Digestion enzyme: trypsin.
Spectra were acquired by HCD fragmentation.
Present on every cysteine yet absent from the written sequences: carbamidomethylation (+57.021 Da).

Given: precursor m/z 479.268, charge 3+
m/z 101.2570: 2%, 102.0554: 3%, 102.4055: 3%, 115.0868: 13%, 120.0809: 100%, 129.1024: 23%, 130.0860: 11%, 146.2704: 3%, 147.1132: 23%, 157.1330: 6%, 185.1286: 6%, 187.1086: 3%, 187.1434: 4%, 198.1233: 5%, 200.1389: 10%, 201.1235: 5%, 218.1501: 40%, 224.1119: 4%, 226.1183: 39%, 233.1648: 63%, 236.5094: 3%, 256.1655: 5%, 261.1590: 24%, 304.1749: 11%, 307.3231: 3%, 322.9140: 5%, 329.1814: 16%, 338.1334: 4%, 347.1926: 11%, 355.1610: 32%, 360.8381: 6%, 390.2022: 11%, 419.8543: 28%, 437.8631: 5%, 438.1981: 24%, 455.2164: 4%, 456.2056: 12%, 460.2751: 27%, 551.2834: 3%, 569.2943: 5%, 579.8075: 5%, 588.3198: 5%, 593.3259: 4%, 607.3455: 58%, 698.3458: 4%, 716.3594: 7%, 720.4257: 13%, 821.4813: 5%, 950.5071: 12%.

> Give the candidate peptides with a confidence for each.
LFPQETLFLEAK 99%

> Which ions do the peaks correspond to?
120.08 (immonium F), 233.16 (a2), 607.35 (y5), 218.15 (y2), 226.12 (internal-PQ), 355.16 (internal-PQE), 460.28 (y4), 261.16 (b2), 147.11 (y1), 129.10 (y1-H2O), 329.18 (y3-H2O), 720.43 (y6), 456.21 (internal-PQET), 950.51 (y8), 304.17 (y5++), 347.19 (y3), 390.20 (internal-FLE), 130.09 (y1-NH3), 200.14 (y2-H2O), 716.36 (b6), 198.12 (internal-PQ-CO), 588.32 (y10++), 569.29 (internal-PQETL), 821.48 (y7), 579.81 (y10-NH3++), 201.12 (y2-NH3), 698.35 (b6-H2O), 102.06 (immonium E)

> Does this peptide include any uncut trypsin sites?
No, none.